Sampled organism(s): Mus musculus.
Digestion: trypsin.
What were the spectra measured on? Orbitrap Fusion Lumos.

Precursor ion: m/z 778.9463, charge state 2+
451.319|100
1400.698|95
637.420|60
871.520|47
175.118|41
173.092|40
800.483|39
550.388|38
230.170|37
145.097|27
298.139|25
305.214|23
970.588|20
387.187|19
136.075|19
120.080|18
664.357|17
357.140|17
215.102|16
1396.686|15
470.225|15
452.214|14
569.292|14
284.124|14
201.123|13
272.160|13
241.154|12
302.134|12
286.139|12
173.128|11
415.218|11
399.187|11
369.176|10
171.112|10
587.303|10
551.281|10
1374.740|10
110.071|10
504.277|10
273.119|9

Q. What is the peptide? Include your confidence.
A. TAVDSLVAYSVK[+304.2071] 0.99

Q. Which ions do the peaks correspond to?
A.
451.319 → y1+ +K[+304.2071]
550.388 → y2+ +V
637.420 → y3+ +S
800.483 → y4+ +Y
871.520 → y5+ +A
970.588 → y6+ +V
173.092 → b2+ +TA
272.160 → b3+ +V
387.187 → b4+ +D
587.303 → b6+ +SL
369.176 → b4-H2O+
569.292 → b6-H2O+
145.097 → a2+
171.112 → int(AV)
173.128 → int(SL-CO)
201.123 → int(SL)
215.102 → int(VD)
284.124 → int(VDS-H2O)
286.139 → int(AVD)
302.134 → int(VDS)
415.218 → int(VDSL)
136.075 → imm. Y
305.214 → whole tag

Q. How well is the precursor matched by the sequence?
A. The m/z calculates to 778.9464, so the error is -0.1 ppm.

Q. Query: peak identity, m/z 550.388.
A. You are looking at y2+ at m/z 550.388, which corresponds to the last 2 residues (VK), charge 1+.

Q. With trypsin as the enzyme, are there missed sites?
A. There are none.

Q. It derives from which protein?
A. Cytoskeleton-associated protein 4 (Ckap4, Q8BMK4), residues 528 to 539.